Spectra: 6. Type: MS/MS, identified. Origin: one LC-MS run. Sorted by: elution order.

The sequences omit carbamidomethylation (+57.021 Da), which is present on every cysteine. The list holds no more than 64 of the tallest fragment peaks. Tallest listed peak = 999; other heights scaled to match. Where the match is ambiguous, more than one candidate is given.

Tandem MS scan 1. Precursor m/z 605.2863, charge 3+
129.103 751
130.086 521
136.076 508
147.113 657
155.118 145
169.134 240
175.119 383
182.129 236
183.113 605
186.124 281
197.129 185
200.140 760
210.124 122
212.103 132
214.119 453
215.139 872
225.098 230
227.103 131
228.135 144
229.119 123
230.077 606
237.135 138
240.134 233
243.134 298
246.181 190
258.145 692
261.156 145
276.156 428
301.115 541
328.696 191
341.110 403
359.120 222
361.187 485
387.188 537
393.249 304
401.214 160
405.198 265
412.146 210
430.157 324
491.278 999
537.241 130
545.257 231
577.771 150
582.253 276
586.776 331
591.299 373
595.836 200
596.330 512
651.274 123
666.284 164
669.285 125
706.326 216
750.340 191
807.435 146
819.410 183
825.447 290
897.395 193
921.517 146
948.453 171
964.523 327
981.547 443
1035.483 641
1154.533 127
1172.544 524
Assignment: IEDNAVHSELDSVEEK
Confidence: 99%
Fragment annotation: a2 at 215.139 | y1-H2O at 129.103 | y2-H2O at 258.145 | y1 at 147.113 | y9 at 1035.483 | DNA internal at 301.115 | y3-H2O at 387.188 | y10 at 1172.544 | y1-NH3 at 130.086 | y2 at 276.156 | EDN-H2O internal at 341.110 | y5 at 591.299 | y10^2 at 586.776 | EDNA internal at 430.157 | b2 at 243.134 | y3 at 405.198 | EDN internal at 359.120 | y6 at 706.326 | y7 at 819.410 | y8 at 948.453 | y10-H2O^2 at 577.771 | y10-H2O at 1154.533

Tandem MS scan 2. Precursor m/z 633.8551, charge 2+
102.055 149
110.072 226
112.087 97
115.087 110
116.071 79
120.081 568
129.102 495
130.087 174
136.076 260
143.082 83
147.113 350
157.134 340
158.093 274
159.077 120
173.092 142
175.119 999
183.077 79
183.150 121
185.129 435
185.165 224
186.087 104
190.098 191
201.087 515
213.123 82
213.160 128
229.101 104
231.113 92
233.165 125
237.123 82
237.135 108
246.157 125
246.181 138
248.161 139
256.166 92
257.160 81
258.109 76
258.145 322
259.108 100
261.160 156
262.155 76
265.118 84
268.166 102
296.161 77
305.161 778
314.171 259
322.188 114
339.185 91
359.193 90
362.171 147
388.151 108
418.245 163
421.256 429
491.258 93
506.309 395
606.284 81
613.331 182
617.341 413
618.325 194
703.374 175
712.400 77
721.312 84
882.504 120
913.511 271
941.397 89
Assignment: IAAEGLVHVETK
Confidence: 99%
Fragment annotation: y1-H2O at 129.102 | b2 at 185.129 | y1 at 147.113 | a2 at 157.134 | imm. H at 110.072 | y5 at 613.331 | y1-NH3 at 130.087 | imm. E at 102.055 | y2 at 248.161 | y8 at 882.504 | b3 at 256.166 | y3-H2O at 359.193 | y6 at 712.400

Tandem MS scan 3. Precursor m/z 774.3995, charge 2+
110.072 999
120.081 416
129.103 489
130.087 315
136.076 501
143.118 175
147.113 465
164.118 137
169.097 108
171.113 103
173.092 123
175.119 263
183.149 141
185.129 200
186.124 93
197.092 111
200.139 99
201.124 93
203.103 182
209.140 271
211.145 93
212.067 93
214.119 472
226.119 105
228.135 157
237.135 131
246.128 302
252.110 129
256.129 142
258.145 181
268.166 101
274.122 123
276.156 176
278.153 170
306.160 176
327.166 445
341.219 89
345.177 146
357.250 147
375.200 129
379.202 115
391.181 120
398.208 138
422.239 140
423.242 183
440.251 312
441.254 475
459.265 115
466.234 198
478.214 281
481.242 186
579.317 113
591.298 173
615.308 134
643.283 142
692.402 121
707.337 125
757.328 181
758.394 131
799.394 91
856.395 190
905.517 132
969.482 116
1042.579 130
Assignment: VNYEHNVLLSTMK
Confidence: 99%
Fragment annotation: imm. H at 110.072 | imm. Y at 136.076 | y1-H2O at 129.103 | b2 at 214.119 | y1 at 147.113 | y1-NH3 at 130.087 | y4 at 466.234 | b7 at 856.395 | b6 at 757.328 | y2 at 278.153 | b5 at 643.283 | y8 at 905.517 | y9 at 1042.579 | y6 at 692.402 | b8 at 969.482 | y3 at 379.202 | y5 at 579.317 | b2-NH3 at 197.092 | a2 at 186.124

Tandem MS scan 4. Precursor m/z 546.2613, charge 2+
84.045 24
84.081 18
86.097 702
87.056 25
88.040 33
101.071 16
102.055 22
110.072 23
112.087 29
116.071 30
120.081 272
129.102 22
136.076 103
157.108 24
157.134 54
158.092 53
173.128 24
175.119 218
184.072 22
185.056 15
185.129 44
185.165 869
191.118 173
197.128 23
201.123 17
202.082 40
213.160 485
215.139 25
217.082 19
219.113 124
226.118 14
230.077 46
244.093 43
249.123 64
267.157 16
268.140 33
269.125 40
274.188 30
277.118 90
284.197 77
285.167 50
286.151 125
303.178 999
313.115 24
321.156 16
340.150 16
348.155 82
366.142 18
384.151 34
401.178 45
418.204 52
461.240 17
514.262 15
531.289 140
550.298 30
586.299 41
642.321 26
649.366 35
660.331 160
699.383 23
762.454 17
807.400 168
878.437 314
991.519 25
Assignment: NDYLTFYR
Confidence: 98%
Fragment annotation: imm. L/I at 86.097 | imm. F at 120.081 | y1 at 175.119 | imm. Y at 136.076 | y1-NH3 at 158.092 | b2 at 230.077 | y4 at 586.299 | a2 at 202.082 | imm. D at 88.040 | imm. R-NH3 at 112.087 | a1 at 87.056 | y1-H2O at 157.108 | y5 at 699.383 | y2-NH3 at 321.156
Apparently also in the isolation window: VLAFEIDQR/2 at m/z 545.80, with b2 at 213.160 | b3 at 284.197 | y2 at 303.178 | y3 at 418.204 | y4 at 531.289 | y5 at 660.331 | y6 at 807.400 | y7 at 878.437 | y8 at 991.519

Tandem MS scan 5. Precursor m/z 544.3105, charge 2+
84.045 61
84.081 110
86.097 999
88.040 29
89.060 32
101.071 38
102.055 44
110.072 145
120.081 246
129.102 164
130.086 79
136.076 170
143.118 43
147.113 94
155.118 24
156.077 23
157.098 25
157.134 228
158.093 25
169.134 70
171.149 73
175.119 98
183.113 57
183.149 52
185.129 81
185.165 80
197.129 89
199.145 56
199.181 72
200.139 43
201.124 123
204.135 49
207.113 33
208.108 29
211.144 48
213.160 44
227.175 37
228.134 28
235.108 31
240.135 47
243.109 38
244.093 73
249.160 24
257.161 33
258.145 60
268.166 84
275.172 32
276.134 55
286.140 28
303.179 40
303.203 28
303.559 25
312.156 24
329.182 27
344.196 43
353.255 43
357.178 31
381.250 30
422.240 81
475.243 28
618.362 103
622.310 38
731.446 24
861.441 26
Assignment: LAGDLPVFQK
Confidence: 99%
Fragment annotation: imm. L/I at 86.097 | imm. F at 120.081 | a2 at 157.134 | y1-H2O at 129.102 | imm. K-NH3 at 84.081 | y5 at 618.362 | y1 at 147.113 | PV internal at 197.129 | y3 at 422.240 | b2 at 185.129 | y1-NH3 at 130.086 | AGD internal at 244.093 | PV-CO internal at 169.134 | imm. Q-NH3 at 84.045 | y2-NH3 at 258.145 | FQ internal at 276.134 | LP-CO internal at 183.149 | LP internal at 211.144 | PVF internal at 344.196 | imm. Q at 101.071 | y2-H2O at 257.161 | y2 at 275.172 | b4 at 357.178 | imm. D at 88.040 | GDL internal at 286.140 | a4 at 329.182 | y6 at 731.446

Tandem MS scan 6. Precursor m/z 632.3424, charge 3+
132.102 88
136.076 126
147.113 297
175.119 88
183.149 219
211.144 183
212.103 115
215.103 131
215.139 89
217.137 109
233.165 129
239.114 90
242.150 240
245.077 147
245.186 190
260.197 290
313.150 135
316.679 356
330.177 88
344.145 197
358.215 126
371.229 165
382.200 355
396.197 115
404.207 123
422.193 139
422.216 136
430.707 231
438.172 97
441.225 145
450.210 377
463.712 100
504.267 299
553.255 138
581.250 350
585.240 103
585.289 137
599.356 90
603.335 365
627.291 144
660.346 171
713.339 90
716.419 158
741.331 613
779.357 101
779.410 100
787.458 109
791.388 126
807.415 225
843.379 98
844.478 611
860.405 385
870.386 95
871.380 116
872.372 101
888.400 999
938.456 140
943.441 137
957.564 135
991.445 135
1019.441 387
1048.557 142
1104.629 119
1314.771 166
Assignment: MPNTHPLFIGAIVDEIK
Confidence: 99%
Fragment annotation: y8 at 844.478 | PNTH internal at 450.210 | y5 at 603.335 | b5 at 581.250 | y4 at 504.267 | y1 at 147.113 | y2 at 260.197 | IGA internal at 242.150 | VDE internal at 344.145 | PNTHPL internal at 660.346 | y12 at 1314.771 | y3-H2O at 371.229 | y6 at 716.419 | b8 at 938.456 | a5 at 553.255 | y9 at 957.564 | PNT internal at 313.150 | PLF internal at 358.215 | b7 at 791.388 | y10 at 1104.629 | b7^2 at 396.197 | y7 at 787.458 | PLFIGA internal at 599.356

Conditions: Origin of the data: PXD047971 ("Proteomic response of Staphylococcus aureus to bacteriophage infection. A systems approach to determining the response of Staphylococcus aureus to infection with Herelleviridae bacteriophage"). The sample analysed here came from Staphylococcus aureus. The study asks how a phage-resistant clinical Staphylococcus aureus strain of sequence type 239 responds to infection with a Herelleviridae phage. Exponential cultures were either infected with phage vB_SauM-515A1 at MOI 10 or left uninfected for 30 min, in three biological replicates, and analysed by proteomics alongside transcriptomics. Proteins were cut into peptides with trypsin. Analysis was carried out on Q Exactive HF.